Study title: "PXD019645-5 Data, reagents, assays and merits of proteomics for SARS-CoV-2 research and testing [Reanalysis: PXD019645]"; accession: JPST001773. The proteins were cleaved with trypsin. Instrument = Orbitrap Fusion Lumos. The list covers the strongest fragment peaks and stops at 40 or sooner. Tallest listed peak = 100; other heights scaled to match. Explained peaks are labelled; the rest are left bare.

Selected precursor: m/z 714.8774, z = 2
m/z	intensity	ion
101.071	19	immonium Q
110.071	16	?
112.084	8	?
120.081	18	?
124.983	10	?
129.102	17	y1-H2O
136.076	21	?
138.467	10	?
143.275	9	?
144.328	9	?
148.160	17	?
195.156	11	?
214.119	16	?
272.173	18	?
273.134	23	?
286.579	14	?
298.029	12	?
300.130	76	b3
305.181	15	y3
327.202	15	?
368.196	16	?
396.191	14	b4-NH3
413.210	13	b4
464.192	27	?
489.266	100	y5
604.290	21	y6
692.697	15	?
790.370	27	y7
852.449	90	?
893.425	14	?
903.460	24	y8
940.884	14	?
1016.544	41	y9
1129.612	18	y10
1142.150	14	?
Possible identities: {"NGQILLWDPSTGK": "99%"}
Chemical formula: C64H101N17O20
Mass error: -0.4 ppm
Share of listed intensity explained: 48%
Cleavages seen: 7 of 12
Residues whose order the peaks leave open: N1-Q3, P9-S10, T11-K13